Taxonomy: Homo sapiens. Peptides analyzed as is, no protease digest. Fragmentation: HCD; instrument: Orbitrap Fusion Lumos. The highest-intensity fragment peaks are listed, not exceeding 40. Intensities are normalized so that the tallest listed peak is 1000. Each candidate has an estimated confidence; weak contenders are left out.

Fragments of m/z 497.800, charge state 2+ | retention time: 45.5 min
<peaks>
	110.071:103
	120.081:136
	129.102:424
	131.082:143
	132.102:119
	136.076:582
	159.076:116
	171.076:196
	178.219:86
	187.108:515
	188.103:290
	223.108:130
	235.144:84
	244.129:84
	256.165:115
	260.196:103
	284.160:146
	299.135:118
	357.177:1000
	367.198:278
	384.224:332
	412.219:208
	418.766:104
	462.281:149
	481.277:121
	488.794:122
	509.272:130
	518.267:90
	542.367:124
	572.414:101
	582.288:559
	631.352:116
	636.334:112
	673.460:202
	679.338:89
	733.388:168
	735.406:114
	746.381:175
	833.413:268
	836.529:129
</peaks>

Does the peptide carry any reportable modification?
No, none to report.

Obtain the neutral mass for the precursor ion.
Neutral mass: 993.585 Da; formula: (m/z − 1.00728) × 2.

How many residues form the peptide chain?
The peptide has 9 residues.

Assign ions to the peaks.
a2	131.082
y1	132.102
Y immonium	136.076
b2	159.076
y2	260.196
y7++	418.766
y8++	462.281
p-H2O++	488.794
y5	572.414
y6	673.460
b7	735.406
y7	836.529

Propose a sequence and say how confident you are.
* ASYTKALKL | 99%